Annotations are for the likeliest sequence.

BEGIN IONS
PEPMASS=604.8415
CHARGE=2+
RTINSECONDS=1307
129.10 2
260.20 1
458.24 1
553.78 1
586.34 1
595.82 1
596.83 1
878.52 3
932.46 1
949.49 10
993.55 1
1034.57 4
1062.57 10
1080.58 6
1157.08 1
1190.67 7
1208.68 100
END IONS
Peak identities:
y1-H2O 129.10
y2 260.20
y7 878.52
b8-NH3 932.46
b8 949.49
y8 993.55
a9 1034.57
b9 1062.57
y9 1080.58
p 1208.68
Candidate sequences: {"KSDERPVHIK": "very strong, 99%"}
Mods: none
Backbone bonds with an ion: 5 of 9
From protein: E3 ubiquitin-protein ligase TRIM33 (TRIM33, Q9UPN9)
Protein positions: 1118-1127
Neutral mass: 1207.668 Da
Residues whose order the peaks leave open: E4-H8

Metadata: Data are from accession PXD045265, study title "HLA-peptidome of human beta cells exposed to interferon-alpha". The sample material stems from Homo sapiens. Immunopeptidomics of the human ECN90 beta-cell line, resting or exposed to interferon-alpha, to see how the cytokine changes the HLA class I peptide repertoire. Only interferon-alpha-treated runs are present in this subset, with biological replicates split into odd and even HPLC fractions. Experimental condition: strain: ECN90 beta-cell line; material: pancreatic beta cells; treatment: interferon-alpha; fraction: odd HPLC fractions pool. Undigested sample; no protease applied. Analysis was carried out on Q Exactive HF.